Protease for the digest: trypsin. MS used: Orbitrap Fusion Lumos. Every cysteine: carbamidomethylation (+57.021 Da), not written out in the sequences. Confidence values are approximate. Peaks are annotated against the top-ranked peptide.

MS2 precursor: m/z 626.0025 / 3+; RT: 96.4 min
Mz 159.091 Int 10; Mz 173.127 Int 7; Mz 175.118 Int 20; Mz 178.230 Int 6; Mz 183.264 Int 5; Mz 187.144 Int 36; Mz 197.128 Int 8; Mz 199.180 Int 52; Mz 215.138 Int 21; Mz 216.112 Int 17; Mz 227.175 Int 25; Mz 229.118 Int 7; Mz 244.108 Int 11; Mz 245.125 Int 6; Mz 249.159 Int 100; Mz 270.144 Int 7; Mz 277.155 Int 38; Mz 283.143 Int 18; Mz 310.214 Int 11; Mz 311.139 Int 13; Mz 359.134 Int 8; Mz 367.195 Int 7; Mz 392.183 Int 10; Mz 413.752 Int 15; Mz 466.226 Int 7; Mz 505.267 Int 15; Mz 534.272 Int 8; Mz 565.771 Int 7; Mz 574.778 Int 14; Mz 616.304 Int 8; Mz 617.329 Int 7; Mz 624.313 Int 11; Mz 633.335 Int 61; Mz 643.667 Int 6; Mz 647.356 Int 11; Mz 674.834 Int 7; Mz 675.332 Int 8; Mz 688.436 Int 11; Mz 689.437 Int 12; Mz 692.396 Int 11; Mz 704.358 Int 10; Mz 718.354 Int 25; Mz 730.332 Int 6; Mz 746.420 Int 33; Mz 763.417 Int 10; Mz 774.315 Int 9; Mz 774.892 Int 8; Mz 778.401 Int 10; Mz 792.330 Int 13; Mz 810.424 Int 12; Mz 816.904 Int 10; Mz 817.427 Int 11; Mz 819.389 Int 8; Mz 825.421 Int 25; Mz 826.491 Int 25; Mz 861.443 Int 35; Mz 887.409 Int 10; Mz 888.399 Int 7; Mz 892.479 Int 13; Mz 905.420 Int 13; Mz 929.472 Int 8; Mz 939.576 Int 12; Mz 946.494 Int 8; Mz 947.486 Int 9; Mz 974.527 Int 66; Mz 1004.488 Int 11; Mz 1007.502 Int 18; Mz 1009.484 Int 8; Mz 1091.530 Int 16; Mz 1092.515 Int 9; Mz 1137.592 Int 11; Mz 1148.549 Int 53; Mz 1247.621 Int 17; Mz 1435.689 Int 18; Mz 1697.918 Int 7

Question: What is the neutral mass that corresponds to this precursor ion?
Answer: 1874.986 Da, where the mass equals 3 times (m/z − 1.00728).

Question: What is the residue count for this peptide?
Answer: Its length is 17 residues.

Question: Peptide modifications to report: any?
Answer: No, none.

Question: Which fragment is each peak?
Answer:
175.12	y1
534.27	y4
647.36	y5
810.42	y6
947.49	y7
1091.53	y9
1148.55	y10
574.78	y10²⁺
1247.62	y11
624.31	y11²⁺
674.83	y12²⁺
1435.69	y13
718.35	y13²⁺
774.89	y14²⁺
825.42	y15²⁺
227.18	b2
929.47	y7-H2O
565.77	y10-H2O²⁺
816.90	y15-NH3²⁺
310.21	b3-H2O
199.18	a2
675.33	y12²⁺ isotope

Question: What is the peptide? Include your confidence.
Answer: ILTISTVGGSHYLLMDR
Confidence: 0.99